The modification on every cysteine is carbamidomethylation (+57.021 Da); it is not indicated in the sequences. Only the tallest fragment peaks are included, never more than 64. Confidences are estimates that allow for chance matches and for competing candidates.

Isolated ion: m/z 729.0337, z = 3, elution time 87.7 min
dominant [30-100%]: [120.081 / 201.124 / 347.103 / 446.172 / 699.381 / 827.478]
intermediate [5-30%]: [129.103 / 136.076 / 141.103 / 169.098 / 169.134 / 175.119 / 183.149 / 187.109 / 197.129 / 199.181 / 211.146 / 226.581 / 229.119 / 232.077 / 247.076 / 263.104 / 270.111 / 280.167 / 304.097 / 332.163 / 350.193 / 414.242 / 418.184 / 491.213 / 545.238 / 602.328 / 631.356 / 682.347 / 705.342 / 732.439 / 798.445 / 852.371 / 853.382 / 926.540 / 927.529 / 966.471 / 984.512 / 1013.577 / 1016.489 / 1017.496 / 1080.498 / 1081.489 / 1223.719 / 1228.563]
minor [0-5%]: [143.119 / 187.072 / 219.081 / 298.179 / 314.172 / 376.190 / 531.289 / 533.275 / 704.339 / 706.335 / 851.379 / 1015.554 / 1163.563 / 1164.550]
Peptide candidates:
* (+43.01)-GMDVVDMGNPLSVPVGGATLGR, 40%
Identified fragments: 175.119 y1; 631.356 y7; 827.478 y9; 414.242 y9++; 926.540 y10; 1013.577 y11; 1223.719 y13; 232.077 b2; 347.103 b3; 446.172 b4; 545.238 b5; 280.167 PLS-H2O internal; 298.179 PLS internal; 304.097 DMG internal; 314.172 DVV internal

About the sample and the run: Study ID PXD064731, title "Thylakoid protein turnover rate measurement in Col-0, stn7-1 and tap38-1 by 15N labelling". This sample is of Arabidopsis thaliana origin. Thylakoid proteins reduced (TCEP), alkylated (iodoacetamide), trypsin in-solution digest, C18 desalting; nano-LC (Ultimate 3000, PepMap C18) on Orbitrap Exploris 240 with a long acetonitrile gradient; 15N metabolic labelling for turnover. Conditions of this sample: strain: Col-0; genotype: wild type; treatment: 15N metabolic labelling. enzyme=trypsin. Acquisition: HCD on Orbitrap Exploris 240.